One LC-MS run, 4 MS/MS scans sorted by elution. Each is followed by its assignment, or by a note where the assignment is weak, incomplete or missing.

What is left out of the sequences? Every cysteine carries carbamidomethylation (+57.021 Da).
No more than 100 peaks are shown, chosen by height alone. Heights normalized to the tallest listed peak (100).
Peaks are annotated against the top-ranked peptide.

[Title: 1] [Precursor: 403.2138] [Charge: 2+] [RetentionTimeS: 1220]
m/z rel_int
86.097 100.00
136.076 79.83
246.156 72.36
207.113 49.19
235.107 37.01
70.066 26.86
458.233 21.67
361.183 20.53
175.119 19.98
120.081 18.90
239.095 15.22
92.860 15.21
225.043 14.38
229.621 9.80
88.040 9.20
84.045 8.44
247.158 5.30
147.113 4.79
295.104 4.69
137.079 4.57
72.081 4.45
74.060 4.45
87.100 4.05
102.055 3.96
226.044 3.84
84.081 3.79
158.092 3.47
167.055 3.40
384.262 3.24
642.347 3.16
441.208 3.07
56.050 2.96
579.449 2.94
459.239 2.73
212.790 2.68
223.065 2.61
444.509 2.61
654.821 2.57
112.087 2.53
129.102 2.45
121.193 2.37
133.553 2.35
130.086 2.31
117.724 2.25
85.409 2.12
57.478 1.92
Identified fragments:
m/z 175.12: y1 +R
m/z 246.16: y2 +A
m/z 361.18: y3 +N(deam)
m/z 458.23: y4 +P
m/z 229.62: y4²⁺
m/z 235.11: b2 +YA
m/z 158.09: y1-NH3
m/z 441.21: y4-NH3
m/z 207.11: a2
m/z 70.07: Imm-P
m/z 86.10: Imm-L/I
m/z 112.09: Imm-R-NH3
m/z 136.08: Imm-Y
m/z 87.10: Imm-L/I iso1
m/z 137.08: Imm-Y iso1
m/z 247.16: y2 iso1
m/z 459.24: y4 iso1
Peptide call: YALPN(deam)AR (0.99)
Modifications: deamidation on N5
Matched intensity: 75%
Backbone bonds with an ion: 5 of 6
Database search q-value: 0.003
Protein: ATP-dependent Clp protease proteolytic subunit (clpP, A0ABX6EFE0)
Protein positions: 122-128
Neutral mass: 804.413 Da

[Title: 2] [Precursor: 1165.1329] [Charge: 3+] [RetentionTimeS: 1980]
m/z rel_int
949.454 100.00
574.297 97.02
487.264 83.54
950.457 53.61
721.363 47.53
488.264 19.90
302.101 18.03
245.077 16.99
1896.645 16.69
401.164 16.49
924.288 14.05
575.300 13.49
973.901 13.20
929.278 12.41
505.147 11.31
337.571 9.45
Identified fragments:
m/z 487.26: y4
m/z 574.30: y5 +S
m/z 721.36: y6 +F
m/z 949.45: y8 +PM
m/z 401.16: b4
m/z 245.08: int(DE)
m/z 302.10: int(GDE)
m/z 488.26: y4 iso1
m/z 575.30: y5 iso1
m/z 950.46: y8 iso1
Peptide call: VGDEVIIHCNQDDGDDEECN(deam)GGDPMFSPSQR (0.40) or VGDEVIIHCN(deam)QDDGDDEECNGGDPMFSPSQR (0.15)
Neutral mass: 3492.377 Da

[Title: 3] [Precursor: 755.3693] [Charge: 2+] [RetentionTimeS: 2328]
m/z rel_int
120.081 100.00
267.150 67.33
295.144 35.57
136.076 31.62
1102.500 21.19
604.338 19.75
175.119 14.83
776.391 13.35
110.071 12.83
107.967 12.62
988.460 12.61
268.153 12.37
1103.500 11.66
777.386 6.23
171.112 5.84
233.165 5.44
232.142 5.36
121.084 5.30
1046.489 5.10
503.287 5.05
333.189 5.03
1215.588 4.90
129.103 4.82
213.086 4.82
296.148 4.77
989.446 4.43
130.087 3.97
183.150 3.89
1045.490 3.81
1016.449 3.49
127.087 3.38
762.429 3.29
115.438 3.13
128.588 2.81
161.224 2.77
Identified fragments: -
Peptide call: unknown
Neutral mass: 1508.724 Da

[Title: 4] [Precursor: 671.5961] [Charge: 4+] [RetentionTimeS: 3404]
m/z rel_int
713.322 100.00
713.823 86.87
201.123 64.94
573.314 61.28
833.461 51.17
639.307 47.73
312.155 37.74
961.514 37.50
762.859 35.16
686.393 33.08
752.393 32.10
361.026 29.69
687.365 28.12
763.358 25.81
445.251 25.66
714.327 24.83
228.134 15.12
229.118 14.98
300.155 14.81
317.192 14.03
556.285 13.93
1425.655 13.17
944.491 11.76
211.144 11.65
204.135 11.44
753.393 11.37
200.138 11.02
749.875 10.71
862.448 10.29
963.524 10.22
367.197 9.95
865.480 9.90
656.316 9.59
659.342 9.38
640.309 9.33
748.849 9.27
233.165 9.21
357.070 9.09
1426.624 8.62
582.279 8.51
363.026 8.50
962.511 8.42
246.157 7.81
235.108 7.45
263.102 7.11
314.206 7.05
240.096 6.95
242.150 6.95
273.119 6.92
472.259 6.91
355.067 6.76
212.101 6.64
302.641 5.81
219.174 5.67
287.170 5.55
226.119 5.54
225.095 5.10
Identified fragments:
m/z 246.16: y2 +AR
m/z 317.19: y3 +A
m/z 445.25: y4 +Q
m/z 573.31: y5 +Q
m/z 686.39: y6 +L
m/z 833.46: y7 +F
m/z 961.51: y8 +Q
m/z 229.12: b2 +DL
m/z 300.16: b3 +A
m/z 582.28: b10²⁺
m/z 1425.66: b12 +FD
m/z 713.32: b12²⁺
m/z 762.86: b13²⁺ +V
m/z 556.29: y5-NH3
m/z 944.49: y8-NH3
m/z 752.39: b7-H2O
m/z 201.12: a2
m/z 200.14: int(VQ-CO)
m/z 228.13: int(VQ)
m/z 235.11: int(SF)
m/z 242.15: int(LQ)
m/z 263.10: int(FD)
m/z 713.82: b12²⁺ iso1
m/z 714.33: b12²⁺ iso2
m/z 753.39: b7-H2O iso1
m/z 763.36: b13²⁺ iso1
m/z 962.51: y8 iso1
Peptide call: DLAVHHPYE(me)SFDVVVQFLQQAAR (0.50) or DLAVHHPYESFD(me)VVVQFLQQAAR (0.15)
The peaks do not settle the modification site.
Neutral mass: 2682.355 Da

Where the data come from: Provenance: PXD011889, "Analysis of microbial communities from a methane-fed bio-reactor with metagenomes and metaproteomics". Urea lysis with sonication, reduction/alkylation, two-step trypsin digestion, high-pH reverse-phase fractionation pooled into four fractions; nanoLC (EASY-nLC 1000) C18 gradient, NSI, Q Exactive Plus data-dependent MS/MS (top 20). Sample conditions: organism: bioreactor microbial community (Methylocystis, Pseudoxanthomonas, Meiothermus); treatment: methane with selenate as electron acceptor. Cleavage enzyme: trypsin. Instrument and fragmentation method: Q Exactive Plus, HCD.